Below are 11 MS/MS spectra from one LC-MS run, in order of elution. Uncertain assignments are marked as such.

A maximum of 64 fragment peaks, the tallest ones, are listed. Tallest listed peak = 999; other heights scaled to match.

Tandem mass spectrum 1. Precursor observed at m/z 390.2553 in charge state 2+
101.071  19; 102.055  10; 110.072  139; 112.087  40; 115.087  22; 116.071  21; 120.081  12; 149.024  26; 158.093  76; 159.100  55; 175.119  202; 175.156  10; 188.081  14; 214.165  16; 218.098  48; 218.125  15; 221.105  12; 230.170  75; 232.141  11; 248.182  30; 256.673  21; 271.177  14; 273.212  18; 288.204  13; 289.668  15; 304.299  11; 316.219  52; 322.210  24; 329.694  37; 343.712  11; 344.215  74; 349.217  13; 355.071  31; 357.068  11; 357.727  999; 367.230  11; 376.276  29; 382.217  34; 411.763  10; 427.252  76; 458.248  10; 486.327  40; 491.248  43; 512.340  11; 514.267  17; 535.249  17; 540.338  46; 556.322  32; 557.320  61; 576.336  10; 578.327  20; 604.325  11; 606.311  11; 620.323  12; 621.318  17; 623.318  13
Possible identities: no confident match

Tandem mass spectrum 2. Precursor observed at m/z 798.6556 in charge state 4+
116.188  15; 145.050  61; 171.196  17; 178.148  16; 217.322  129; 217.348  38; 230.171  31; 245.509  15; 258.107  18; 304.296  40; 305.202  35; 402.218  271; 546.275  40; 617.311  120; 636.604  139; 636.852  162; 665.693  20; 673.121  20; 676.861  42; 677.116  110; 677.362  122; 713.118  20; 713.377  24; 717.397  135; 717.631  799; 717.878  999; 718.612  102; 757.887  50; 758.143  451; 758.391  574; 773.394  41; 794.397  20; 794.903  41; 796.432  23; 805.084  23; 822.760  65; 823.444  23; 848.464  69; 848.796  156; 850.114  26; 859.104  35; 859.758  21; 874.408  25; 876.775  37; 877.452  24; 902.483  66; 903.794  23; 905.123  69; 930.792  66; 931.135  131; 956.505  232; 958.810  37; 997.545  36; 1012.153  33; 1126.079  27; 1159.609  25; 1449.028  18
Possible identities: no confident match

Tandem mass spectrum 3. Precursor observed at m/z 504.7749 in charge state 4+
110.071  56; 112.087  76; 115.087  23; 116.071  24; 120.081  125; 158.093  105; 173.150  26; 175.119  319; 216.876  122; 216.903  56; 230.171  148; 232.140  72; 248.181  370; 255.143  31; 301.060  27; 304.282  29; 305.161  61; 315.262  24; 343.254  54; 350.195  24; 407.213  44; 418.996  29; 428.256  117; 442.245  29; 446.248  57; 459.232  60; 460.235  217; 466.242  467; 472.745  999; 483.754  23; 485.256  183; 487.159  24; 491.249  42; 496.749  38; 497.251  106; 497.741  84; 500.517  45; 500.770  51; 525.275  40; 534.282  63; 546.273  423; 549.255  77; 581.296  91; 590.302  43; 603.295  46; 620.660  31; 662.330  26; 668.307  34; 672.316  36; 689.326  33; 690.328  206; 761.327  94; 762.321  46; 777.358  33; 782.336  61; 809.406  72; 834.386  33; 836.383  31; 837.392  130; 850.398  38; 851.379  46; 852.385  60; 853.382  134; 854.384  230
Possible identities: not identified

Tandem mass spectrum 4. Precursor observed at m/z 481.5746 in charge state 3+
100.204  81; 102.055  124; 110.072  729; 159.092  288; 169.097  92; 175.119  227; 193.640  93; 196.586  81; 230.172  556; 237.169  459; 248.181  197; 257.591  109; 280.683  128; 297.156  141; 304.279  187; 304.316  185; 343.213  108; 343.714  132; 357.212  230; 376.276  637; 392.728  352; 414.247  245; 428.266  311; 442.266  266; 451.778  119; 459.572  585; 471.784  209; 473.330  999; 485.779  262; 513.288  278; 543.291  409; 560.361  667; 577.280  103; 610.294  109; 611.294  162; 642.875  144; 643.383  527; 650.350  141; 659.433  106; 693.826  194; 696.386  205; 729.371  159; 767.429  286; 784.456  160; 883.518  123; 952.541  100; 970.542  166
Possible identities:
1) (tmt)-M(ox)AEHWEAAPR, 85%
2) none of these, 15%
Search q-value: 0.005
Order not fixed by the main ion series: M1-H4, A8-P9
Fragment annotation:
100.204  81 <?>; 102.055  124 <imm E>; 110.072  729 <imm H>; 159.092  288 <imm W>; 169.097  92 <?>; 175.119  227 <y1>; 193.640  93 <?>; 196.586  81 <?>; 230.172  556 <cleaved tag>; 237.169  459 <?>; 248.181  197 <?>; 257.591  109 <?>; 280.683  128 <?>; 297.156  141 <?>; 304.279  187 <?>; 304.316  185 <?>; 343.213  108 <y3>; 343.714  132 <?>; 357.212  230 <?>; 376.276  637 <?>; 392.728  352 <?>; 414.247  245 <y4>; 428.266  311 <?>; 442.266  266 <?>; 451.778  119 <?>; 459.572  585 <?>; 471.784  209 <?>; 473.330  999 <?>; 485.779  262 <?>; 513.288  278 <b3-CH4SO>; 543.291  409 <y5>; 560.361  667 <?>; 577.280  103 <?>; 610.294  109 <?>; 611.294  162 <?>; 642.875  144 <?>; 643.383  527 <?>; 650.350  141 <b4-CH4SO>; 659.433  106 <?>; 693.826  194 <?>; 696.386  205 <?>; 729.371  159 <y6>; 767.429  286 <?>; 784.456  160 <?>; 883.518  123 <?>; 952.541  100 <?>; 970.542  166 <?>
Likely also present: (tmt)-RPTEAVSPK(tmt) [z=3] - 376.276 = y1, 473.330 = y2, 560.361 = y3, 659.433 = y4, 784.456 = b5, 883.518 = b6

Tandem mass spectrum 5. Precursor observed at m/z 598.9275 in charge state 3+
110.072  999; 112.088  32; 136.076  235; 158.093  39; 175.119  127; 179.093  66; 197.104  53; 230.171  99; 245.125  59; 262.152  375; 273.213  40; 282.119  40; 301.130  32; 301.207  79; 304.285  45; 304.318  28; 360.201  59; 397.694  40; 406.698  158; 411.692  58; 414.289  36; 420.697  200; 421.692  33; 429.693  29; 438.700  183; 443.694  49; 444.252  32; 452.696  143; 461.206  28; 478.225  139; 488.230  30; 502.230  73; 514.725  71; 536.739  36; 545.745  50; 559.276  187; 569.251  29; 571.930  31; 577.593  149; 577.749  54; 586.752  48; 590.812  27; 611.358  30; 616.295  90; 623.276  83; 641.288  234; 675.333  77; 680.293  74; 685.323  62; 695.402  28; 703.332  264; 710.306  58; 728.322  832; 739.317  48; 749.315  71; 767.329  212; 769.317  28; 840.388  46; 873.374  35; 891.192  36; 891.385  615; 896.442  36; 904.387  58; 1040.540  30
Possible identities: unidentified

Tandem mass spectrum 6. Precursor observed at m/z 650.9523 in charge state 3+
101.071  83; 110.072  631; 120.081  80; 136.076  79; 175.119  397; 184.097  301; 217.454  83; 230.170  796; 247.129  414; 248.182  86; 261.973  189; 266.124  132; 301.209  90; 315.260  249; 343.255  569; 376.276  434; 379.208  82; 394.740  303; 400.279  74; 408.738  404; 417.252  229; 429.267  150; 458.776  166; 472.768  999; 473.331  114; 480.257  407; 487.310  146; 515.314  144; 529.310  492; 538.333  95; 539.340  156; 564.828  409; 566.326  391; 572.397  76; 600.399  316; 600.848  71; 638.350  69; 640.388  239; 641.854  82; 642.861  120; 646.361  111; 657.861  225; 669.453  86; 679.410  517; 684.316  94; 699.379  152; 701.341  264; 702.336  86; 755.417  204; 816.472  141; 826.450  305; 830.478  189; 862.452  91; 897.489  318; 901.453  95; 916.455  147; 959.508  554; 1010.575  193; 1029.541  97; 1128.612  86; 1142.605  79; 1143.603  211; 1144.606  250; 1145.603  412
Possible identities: unassigned

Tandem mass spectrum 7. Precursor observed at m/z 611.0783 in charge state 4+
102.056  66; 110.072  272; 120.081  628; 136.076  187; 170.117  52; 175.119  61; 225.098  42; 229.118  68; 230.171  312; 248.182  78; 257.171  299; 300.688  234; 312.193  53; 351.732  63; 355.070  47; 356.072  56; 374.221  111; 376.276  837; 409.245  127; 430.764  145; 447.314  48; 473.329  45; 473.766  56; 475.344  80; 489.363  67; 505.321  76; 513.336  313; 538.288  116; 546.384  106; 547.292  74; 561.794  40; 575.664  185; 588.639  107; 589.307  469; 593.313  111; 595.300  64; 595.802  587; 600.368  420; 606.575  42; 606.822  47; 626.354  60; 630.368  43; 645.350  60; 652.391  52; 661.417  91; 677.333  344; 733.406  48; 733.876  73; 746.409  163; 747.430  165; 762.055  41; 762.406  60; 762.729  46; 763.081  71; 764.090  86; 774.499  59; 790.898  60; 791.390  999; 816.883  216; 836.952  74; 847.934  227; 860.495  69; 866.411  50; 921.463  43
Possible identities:
1) (tmt)-K(tmt)DDEENYLDLFSHK(tmt) picked at isotope +1, 90%
Order not fixed by the main ion series: K1-D2, Y7-D9
Fragment annotation:
102.056  66 <imm E>; 110.072  272 <imm H>; 120.081  628 <imm F>; 136.076  187 <imm Y>; 170.117  52 <?>; 175.119  61 <?>; 225.098  42 <int. SH>; 229.118  68 <int. LD>; 230.171  312 <cleaved tag>; 248.182  78 <?>; 257.171  299 <y2++>; 300.688  234 <y3++>; 312.193  53 <?>; 351.732  63 <b2++>; 355.070  47 <?>; 356.072  56 <?>; 374.221  111 <y4++>; 376.276  837 <y1>; 409.245  127 <b3++>; 430.764  145 <y5++>; 447.314  48 <?>; 473.329  45 <?>; 473.766  56 <b4++>; 475.344  80 <?>; 489.363  67 <?>; 505.321  76 <?>; 513.336  313 <y2>; 538.288  116 <b5++>; 546.384  106 <?>; 547.292  74 <?>; 561.794  40 <?>; 575.664  185 <?>; 588.639  107 <?>; 589.307  469 <?>; 593.313  111 <?>; 595.300  64 <?>; 595.802  587 <?>; 600.368  420 <y3>; 606.575  42 <precursor-NH3++++>; 606.822  47 <precursor-NH3++++ isotope>; 626.354  60 <y8++>; 630.368  43 <?>; 645.350  60 <?>; 652.391  52 <?>; 661.417  91 <?>; 677.333  344 <?>; 733.406  48 <?>; 733.876  73 <?>; 746.409  163 <?>; 747.430  165 <y4>; 762.055  41 <?>; 762.406  60 <?>; 762.729  46 <?>; 763.081  71 <?>; 764.090  86 <?>; 774.499  59 <?>; 790.898  60 <b9++>; 791.390  999 <?>; 816.883  216 <?>; 836.952  74 <?>; 847.934  227 <?>; 860.495  69 <?>; 866.411  50 <?>; 921.463  43 <?>

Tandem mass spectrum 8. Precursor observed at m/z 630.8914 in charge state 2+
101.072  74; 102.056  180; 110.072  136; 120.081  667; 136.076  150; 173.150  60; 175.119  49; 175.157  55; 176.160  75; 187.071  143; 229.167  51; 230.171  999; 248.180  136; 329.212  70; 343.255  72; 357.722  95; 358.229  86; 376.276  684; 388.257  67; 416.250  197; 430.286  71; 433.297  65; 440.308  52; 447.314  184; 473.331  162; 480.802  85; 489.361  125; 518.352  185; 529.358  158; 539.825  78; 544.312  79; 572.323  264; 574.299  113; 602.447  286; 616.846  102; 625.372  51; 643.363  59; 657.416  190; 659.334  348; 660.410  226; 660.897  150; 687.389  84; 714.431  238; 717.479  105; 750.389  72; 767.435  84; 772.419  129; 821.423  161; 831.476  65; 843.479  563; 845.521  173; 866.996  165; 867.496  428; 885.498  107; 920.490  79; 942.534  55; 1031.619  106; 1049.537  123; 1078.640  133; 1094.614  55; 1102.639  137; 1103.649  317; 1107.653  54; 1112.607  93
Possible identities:
1) (tmt)-WDAGILK(tmt), 30%
2) none of these, 70%
Fragment annotation:
101.072  74 <?>; 102.056  180 <?>; 110.072  136 <?>; 120.081  667 <?>; 136.076  150 <?>; 173.150  60 <?>; 175.119  49 <?>; 175.157  55 <?>; 176.160  75 <?>; 187.071  143 <?>; 229.167  51 <?>; 230.171  999 <cleaved tag>; 248.180  136 <?>; 329.212  70 <?>; 343.255  72 <?>; 357.722  95 <?>; 358.229  86 <?>; 376.276  684 <y1>; 388.257  67 <a1>; 416.250  197 <b1>; 430.286  71 <?>; 433.297  65 <?>; 440.308  52 <?>; 447.314  184 <?>; 473.331  162 <?>; 480.802  85 <?>; 489.361  125 <y2>; 518.352  185 <?>; 529.358  158 <?>; 539.825  78 <?>; 544.312  79 <?>; 572.323  264 <?>; 574.299  113 <?>; 602.447  286 <y3>; 616.846  102 <?>; 625.372  51 <?>; 643.363  59 <?>; 657.416  190 <?>; 659.334  348 <b4>; 660.410  226 <?>; 660.897  150 <?>; 687.389  84 <?>; 714.431  238 <?>; 717.479  105 <?>; 750.389  72 <?>; 767.435  84 <?>; 772.419  129 <b5>; 821.423  161 <?>; 831.476  65 <?>; 843.479  563 <?>; 845.521  173 <?>; 866.996  165 <?>; 867.496  428 <b6-H2O>; 885.498  107 <b6>; 920.490  79 <?>; 942.534  55 <?>; 1031.619  106 <?>; 1049.537  123 <?>; 1078.640  133 <?>; 1094.614  55 <?>; 1102.639  137 <?>; 1103.649  317 <?>; 1107.653  54 <?>; 1112.607  93 <?>

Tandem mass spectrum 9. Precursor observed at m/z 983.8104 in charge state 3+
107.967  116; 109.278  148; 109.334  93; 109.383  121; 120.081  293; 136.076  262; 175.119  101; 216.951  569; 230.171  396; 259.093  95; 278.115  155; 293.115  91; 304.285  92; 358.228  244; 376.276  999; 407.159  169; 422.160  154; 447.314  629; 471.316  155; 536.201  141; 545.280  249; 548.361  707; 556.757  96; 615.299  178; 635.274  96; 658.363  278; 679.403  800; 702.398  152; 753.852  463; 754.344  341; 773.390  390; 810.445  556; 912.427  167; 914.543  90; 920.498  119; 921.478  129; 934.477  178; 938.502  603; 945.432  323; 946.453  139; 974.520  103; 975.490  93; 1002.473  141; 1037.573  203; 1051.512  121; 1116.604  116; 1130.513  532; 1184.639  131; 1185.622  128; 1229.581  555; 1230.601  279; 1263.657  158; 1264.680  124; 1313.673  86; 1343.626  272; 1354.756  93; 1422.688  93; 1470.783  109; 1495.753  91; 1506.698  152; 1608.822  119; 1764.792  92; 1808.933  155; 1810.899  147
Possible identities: unidentified

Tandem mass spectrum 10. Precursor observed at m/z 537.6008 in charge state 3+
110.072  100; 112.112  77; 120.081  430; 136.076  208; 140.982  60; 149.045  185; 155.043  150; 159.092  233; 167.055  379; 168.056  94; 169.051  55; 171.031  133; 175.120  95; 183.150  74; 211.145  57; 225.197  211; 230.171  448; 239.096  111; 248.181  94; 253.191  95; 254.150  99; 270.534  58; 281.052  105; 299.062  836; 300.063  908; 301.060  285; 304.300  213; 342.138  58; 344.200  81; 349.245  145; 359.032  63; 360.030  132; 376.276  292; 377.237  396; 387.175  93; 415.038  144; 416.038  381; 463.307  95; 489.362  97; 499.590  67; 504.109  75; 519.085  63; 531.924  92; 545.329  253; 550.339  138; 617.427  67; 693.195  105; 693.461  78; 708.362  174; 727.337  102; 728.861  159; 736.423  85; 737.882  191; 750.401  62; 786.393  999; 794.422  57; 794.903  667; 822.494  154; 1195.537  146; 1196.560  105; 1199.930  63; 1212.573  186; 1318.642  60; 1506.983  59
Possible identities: no reliable match

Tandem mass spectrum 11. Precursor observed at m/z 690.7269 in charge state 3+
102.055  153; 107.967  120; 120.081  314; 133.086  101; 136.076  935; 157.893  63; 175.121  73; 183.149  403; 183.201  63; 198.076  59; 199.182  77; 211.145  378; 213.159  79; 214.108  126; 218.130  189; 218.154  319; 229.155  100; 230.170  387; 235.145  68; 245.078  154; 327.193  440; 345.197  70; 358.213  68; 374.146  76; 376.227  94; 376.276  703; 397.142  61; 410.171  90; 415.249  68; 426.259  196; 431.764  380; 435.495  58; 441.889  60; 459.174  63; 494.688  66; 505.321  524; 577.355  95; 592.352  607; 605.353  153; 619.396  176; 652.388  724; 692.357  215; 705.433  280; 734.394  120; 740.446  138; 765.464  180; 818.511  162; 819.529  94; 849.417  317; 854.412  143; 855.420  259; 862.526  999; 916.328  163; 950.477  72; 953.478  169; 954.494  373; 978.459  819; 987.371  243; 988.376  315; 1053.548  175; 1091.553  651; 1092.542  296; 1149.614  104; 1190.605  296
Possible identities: no peptide assigned

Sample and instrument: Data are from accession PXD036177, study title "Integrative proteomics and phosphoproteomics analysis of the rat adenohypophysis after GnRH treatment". The material is from Rattus norvegicus. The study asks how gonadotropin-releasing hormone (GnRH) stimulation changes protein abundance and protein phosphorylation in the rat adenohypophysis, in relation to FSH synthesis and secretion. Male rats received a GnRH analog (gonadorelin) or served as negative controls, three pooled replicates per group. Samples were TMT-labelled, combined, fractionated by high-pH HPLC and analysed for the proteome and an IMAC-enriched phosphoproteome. The proteins were cleaved with trypsin. Acquired on Q Exactive HF with HCD.